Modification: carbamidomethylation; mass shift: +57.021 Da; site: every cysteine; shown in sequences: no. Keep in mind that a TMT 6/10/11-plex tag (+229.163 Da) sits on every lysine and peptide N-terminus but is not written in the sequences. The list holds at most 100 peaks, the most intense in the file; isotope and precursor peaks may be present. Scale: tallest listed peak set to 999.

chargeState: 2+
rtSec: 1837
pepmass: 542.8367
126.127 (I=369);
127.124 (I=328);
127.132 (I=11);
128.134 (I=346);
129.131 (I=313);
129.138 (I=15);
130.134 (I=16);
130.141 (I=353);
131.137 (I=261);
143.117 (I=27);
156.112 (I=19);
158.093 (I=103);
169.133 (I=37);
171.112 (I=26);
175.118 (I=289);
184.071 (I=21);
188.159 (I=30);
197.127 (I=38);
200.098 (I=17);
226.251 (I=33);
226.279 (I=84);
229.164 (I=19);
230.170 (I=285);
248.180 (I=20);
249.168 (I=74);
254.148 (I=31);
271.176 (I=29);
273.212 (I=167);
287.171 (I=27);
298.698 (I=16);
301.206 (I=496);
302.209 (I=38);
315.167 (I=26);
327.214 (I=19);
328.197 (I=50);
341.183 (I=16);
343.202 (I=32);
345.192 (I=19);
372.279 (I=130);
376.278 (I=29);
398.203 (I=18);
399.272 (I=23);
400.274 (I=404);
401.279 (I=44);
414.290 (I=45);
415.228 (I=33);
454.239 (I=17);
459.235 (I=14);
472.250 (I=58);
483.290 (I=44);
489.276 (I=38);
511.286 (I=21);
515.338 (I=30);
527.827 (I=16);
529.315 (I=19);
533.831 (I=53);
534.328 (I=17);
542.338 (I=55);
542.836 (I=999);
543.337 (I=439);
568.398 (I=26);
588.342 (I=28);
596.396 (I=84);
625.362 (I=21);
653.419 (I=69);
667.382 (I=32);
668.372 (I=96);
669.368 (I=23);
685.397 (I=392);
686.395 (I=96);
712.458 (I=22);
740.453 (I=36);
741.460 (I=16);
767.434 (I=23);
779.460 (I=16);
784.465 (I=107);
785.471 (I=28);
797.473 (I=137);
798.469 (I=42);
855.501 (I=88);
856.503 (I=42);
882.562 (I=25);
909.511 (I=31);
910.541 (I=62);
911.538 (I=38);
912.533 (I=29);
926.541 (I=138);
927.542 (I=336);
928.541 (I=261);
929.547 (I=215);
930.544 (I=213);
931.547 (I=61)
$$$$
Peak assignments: 542.836 is precursor++; 301.206 is b1; 543.337 is precursor++ isotope; 400.274 is b2; 685.397 is y7; 126.127 is reporter ion; 130.141 is reporter ion; 128.134 is reporter ion; 127.124 is reporter ion; 129.131 is reporter ion; 175.118 is y1; 230.170 is tag ion; 131.137 is reporter ion; 273.212 is a1; 797.473 is b7; 372.279 is a2; 784.465 is y8; 158.093 is y1-NH3; 686.395 is y7 isotope; 668.372 is y7-NH3; 596.396 is b4; 653.419 is b5; 472.250 is y5-NH3; 533.831 is precursor-H2O++; 328.197 is y3-NH3; 401.279 is b2 isotope; 798.469 is b7 isotope; 489.276 is y5; 197.127 is internal-VP; 302.209 is b1 isotope; 169.133 is internal-VP-CO; 740.453 is b6; 415.228 is y4-NH3; 667.382 is y7-H2O; 343.202 is y7++; 254.148 is internal-PVG; 271.176 is y2-NH3; 785.471 is y8 isotope; 588.342 is y6; 143.117 is internal-GL-CO; 315.167 is internal-GSGL; 568.398 is a4; 171.112 is internal-GL; 767.434 is y8-NH3; 511.286 is internal-PVGSGL; 327.214 is y3-H2O; 398.203 is internal-PVGSG; 534.328 is precursor-H2O++ isotope; 341.183 is internal-PVGS; 130.134 is reporter ion; 779.460 is b7-H2O; 741.460 is b6 isotope; 129.138 is reporter ion; 127.132 is reporter ion
Top candidate: AVPVGSGLR (0.99)
Mods: only the fixed ones
Elemental formula: C45[13C]4H86N13[15N]O13
Precursor error: -1.4 ppm
Matched intensity: 76%
Protein's organism: Homo sapiens

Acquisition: The sample derives from Homo sapiens. Sample conditions: strain: SaOS-2; material: osteosarcoma cells; tmt mix: MST4 overexpression and empty vector control, three replicates each. The proteins had been digested by trypsin. Instrument: Orbitrap Fusion, HCD.